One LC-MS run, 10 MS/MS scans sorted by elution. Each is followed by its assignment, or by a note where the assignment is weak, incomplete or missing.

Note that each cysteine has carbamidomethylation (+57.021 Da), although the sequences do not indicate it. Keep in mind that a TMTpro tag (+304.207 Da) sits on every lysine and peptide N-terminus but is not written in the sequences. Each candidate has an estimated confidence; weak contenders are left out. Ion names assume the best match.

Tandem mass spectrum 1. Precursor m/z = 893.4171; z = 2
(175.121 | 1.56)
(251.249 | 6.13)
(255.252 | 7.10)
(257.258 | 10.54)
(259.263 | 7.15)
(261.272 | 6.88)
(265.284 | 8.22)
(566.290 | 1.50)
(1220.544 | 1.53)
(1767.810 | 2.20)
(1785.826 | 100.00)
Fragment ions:
y1: 175.121
b2: 566.290
y11: 1220.544
prec: 1785.826
Peptide: TCPPNQFSCASGR (uncertain, 60%)

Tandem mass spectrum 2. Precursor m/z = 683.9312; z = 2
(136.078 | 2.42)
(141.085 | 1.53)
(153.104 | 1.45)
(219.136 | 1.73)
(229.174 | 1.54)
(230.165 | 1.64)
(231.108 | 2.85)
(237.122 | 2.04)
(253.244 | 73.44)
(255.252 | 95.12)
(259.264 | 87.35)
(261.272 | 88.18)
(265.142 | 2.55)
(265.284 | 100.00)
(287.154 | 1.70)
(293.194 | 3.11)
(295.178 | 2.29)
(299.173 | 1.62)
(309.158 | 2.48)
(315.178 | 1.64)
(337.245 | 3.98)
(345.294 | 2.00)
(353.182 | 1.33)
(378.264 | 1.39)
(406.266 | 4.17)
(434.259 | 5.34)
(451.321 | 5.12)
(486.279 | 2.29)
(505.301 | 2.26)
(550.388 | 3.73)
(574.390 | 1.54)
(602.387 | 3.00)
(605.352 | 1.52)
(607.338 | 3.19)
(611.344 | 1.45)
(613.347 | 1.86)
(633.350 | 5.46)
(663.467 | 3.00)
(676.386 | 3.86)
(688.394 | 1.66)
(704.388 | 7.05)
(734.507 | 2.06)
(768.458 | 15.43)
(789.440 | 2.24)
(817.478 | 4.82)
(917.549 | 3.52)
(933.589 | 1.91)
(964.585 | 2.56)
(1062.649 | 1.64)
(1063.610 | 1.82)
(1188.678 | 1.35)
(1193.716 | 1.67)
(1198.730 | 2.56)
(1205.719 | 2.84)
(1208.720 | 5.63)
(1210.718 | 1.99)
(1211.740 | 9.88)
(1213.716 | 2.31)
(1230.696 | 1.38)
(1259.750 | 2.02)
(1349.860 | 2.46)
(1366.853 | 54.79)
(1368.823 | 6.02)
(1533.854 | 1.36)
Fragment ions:
a1: 406.266
b1: 434.259
y1: 451.321
b2: 505.301
y2: 550.388
a3: 605.352
b3: 633.350
y3: 663.467
b4: 704.388
y4: 734.507
b5: 817.478
y6: 933.589
prec: 1366.853
Peptide: EAQALVK (probable, 90%)

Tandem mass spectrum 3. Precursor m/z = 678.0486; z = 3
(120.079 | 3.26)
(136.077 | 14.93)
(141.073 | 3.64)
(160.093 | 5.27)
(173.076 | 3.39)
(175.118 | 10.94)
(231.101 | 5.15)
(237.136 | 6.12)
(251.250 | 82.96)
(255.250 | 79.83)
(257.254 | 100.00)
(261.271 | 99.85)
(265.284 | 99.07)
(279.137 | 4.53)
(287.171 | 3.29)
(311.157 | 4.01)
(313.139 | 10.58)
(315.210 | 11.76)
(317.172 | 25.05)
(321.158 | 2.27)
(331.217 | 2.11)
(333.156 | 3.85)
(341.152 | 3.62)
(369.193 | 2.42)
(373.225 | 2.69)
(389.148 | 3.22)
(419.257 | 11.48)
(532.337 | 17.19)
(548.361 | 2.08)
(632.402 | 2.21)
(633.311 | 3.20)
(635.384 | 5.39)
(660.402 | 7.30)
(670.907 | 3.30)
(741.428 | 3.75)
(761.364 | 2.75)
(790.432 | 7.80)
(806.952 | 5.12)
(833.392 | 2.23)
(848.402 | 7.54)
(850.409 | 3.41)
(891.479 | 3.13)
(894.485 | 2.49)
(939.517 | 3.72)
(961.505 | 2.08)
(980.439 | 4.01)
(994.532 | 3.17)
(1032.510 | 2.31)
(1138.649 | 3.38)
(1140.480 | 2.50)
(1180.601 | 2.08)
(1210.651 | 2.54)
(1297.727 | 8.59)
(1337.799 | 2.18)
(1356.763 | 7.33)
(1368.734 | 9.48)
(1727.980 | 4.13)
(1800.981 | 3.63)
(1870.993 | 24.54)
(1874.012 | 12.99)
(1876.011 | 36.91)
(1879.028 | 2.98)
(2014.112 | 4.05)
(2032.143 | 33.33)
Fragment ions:
imm Y: 136.077
y1: 175.118
y2-NH3: 321.158
b9++: 741.428
y12++: 806.952
y9: 994.532
y11: 1180.601
b7: 1297.727
prec: 2032.143
Peptide: DKGETASALVNYR (probable, 90%)

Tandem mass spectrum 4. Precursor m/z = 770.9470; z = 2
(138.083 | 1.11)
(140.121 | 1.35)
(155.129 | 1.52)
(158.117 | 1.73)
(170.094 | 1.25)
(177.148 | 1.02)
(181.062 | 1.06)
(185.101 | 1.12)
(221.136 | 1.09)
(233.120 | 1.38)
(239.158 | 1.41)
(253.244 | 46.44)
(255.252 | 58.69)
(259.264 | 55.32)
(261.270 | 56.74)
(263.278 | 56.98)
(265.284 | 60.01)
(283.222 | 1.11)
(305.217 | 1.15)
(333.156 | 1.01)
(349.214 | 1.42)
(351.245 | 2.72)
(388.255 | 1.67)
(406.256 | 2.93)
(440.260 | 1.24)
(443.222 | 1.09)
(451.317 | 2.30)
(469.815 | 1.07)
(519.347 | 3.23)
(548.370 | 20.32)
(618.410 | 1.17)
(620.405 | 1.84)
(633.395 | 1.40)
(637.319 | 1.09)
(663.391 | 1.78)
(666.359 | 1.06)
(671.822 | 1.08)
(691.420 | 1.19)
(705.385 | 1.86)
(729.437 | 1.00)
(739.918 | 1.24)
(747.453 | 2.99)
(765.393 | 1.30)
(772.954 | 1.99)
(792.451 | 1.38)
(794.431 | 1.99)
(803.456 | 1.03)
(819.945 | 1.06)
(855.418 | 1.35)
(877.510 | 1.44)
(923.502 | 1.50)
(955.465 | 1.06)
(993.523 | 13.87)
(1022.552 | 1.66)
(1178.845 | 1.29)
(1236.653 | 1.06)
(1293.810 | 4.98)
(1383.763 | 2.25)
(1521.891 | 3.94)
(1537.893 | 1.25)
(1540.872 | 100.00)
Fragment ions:
b1: 406.256
y1: 451.317
b2: 519.347
y2: 548.370
b3: 618.410
y3: 663.391
b4-H2O: 729.437
b4: 747.453
y4: 794.431
b6: 993.523
y6: 1022.552
prec: 1540.872
Peptide: TLVEMDPK (probable, 90%)

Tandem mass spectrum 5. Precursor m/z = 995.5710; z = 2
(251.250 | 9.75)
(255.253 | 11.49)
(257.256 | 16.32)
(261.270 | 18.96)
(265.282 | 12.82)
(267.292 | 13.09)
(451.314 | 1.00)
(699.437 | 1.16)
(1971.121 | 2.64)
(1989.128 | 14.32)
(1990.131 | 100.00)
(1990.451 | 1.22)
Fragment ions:
y1: 451.314
y3: 699.437
prec: 1990.131
Peptide: LQETLATTETFK (uncertain, 60%)

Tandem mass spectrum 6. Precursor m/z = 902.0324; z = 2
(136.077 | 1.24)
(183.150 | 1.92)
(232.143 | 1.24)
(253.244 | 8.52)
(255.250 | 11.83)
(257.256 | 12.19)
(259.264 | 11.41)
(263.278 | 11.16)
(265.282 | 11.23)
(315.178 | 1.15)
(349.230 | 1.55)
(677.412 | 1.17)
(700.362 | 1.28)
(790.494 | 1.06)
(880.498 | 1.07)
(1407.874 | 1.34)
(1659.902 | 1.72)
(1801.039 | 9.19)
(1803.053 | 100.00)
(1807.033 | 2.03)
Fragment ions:
y2: 232.143
b4: 677.412
y6: 700.362
b5: 790.494
prec: 1803.053
Peptide: LSTAITVLPLEEGR (probable, 90%)

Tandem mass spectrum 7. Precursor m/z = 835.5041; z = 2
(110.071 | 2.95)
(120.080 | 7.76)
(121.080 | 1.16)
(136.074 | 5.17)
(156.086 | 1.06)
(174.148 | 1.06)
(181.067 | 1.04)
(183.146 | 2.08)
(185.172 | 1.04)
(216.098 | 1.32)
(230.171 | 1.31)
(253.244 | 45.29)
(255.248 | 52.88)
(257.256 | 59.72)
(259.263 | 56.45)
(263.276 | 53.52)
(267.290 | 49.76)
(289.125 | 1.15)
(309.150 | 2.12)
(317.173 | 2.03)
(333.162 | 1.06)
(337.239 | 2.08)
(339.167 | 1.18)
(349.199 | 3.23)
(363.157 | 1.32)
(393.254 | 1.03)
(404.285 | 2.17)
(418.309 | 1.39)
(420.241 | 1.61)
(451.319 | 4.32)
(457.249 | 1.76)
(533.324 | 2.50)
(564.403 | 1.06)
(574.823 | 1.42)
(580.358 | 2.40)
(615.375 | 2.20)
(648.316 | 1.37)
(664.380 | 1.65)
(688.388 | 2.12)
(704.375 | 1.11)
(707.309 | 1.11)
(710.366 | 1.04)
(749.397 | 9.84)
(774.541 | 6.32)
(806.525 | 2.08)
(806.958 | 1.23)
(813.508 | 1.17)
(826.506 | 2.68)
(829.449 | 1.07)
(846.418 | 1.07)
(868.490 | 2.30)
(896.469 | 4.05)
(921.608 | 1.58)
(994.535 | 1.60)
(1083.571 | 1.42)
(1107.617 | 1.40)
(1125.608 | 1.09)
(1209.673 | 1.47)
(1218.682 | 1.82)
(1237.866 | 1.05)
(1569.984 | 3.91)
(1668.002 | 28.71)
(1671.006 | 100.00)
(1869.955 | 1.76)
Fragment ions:
imm F: 120.080
b1: 420.241
y1: 451.319
b2: 533.324
y2: 564.403
b4: 749.397
y4: 774.541
prec-H2O++: 826.506
b5: 896.469
y5: 921.608
Peptide: DLTDFPLIK (probable, 90%)

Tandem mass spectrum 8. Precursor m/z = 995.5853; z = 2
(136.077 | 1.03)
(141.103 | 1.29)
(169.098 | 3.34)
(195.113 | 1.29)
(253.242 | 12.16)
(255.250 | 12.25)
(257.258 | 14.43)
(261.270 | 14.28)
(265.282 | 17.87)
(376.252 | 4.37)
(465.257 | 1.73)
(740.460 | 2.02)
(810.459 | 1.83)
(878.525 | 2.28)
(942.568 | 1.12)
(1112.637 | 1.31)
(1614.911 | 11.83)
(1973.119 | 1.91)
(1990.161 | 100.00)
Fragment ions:
b1: 376.252
b5: 740.460
y5: 878.525
b9: 1112.637
y13: 1614.911
prec: 1990.161
Peptide: APPAVMAAVDQALK (uncertain, 60%)

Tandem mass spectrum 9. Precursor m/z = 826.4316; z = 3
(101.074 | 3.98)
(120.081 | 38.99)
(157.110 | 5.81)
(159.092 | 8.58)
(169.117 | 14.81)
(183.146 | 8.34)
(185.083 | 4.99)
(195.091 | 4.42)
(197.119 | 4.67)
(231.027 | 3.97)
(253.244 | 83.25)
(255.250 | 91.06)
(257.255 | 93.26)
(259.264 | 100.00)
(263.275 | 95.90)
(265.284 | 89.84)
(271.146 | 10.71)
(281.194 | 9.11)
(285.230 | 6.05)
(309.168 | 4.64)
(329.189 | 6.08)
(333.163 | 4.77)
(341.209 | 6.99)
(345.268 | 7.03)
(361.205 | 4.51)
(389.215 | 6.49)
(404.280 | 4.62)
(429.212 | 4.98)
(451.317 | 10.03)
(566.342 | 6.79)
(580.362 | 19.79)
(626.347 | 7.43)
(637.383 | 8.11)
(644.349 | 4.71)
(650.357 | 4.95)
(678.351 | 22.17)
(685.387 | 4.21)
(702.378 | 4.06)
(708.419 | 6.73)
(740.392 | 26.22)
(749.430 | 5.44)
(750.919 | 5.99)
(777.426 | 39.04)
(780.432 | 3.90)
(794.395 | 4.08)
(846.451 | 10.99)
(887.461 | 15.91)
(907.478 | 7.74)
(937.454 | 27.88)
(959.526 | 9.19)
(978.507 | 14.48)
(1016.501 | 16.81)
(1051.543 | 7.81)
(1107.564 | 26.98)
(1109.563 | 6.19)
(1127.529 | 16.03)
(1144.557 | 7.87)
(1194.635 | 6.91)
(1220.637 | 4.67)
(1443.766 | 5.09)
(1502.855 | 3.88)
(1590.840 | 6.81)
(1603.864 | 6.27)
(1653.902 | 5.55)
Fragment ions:
imm F: 120.081
b1: 404.280
y1: 451.317
y2: 580.362
a3: 650.357
b3: 678.351
y3: 740.392
a4: 749.430
b4: 777.426
y4: 887.461
b5: 937.454
y5: 1016.501
b7: 1107.564
y6-NH3: 1127.529
y6: 1144.557
b8: 1220.637
b10-H2O: 1443.766
b11: 1590.840
Peptide: VCNVCLGILQEFCEK (secure, 99%)

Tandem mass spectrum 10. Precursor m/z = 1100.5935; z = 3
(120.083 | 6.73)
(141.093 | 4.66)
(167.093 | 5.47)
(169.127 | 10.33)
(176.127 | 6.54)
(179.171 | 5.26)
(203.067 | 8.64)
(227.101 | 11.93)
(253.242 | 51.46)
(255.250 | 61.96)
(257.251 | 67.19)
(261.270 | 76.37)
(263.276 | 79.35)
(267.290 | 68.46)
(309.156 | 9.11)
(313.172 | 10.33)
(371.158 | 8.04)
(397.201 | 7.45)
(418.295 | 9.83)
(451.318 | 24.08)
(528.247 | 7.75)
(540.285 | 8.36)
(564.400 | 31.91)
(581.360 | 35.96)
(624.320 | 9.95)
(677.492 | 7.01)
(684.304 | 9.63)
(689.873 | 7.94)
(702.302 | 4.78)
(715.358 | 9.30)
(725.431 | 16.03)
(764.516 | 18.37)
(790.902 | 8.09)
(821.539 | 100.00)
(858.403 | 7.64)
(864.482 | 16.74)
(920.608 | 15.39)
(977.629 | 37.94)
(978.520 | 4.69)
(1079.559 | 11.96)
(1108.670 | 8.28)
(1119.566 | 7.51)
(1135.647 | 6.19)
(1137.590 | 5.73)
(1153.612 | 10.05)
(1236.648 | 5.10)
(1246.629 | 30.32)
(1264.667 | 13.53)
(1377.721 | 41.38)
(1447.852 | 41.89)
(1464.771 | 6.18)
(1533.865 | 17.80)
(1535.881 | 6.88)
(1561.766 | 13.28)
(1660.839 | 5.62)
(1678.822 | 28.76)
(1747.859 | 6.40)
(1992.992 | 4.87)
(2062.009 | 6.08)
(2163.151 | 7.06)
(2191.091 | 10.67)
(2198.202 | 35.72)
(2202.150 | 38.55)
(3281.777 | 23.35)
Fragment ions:
b1: 418.295
y1: 451.318
internal PELMG: 528.247
y2: 564.400
b2: 581.360
y3: 677.492
y4: 764.516
y5: 821.539
b5: 864.482
y6: 920.608
y7: 977.629
b6: 978.520
b7: 1079.559
y8: 1108.670
b8-NH3: 1119.566
a9: 1236.648
b9-H2O: 1246.629
b9: 1264.667
b10: 1377.721
y11: 1447.852
b11: 1464.771
b12-H2O: 1561.766
b13-H2O: 1660.839
b14-H2O: 1747.859
b17-NH3: 2062.009
Peptide: LYPGENTGQISDVSSPELMGVGSLLK (secure, 99%)

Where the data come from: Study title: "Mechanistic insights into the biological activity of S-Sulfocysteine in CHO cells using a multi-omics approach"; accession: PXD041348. This one is from Cricetulus griseus. Conditions of this sample: run type: fraction series; strain: CHO-K1 GS; material: cells; extract: tryptic peptides, high pH reversed-phase fraction; fraction: fraction 3. Peptides were produced with trypsin as the protease. Mass spectrometer: timsTOF Pro.